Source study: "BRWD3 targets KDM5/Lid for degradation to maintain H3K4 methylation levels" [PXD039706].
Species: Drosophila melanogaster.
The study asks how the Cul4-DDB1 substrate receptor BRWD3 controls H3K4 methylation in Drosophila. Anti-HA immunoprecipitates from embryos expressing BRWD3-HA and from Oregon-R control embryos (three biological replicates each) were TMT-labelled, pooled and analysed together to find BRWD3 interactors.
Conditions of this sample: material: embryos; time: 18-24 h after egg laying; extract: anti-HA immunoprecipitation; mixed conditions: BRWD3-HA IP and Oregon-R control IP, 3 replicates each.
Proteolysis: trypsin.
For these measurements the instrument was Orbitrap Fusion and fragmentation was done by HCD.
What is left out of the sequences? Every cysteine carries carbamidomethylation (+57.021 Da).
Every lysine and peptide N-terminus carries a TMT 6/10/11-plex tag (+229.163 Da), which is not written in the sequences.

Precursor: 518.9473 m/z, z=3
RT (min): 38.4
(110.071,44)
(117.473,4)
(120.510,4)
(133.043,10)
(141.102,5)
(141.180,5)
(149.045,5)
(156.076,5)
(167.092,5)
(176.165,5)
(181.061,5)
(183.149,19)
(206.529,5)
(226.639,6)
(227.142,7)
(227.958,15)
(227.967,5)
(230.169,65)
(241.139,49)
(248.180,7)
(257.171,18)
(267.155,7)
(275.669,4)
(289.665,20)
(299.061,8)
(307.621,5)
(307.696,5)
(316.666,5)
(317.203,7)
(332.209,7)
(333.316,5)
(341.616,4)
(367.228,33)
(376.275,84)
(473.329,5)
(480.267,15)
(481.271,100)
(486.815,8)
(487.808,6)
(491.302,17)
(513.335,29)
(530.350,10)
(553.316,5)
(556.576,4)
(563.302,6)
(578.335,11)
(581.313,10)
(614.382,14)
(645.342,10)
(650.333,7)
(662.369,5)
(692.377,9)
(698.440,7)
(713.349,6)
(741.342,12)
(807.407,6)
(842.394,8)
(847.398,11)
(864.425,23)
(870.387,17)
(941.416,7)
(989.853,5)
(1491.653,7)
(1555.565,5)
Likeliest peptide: HNPIGDNSDK (confidence 0.99)
Bonds covered: 8 of 9
Protein: Transferrin 2 (Tsf2, Q9VTZ5)
Residues: 199-208
Organism: Drosophila melanogaster
Order taken from the database: N7-S8
Fragment matches: 110.071 [Imm-H] | 230.169 [whole tag] | 241.139 [b2²⁺] | 289.665 [b3²⁺] | 367.228 [b1] | 376.275 [y1] | 481.271 [b2] | 491.302 [y2] | 692.377 [y4] | 807.407 [y5] | 847.398 [y6-NH3] | 864.425 [y6]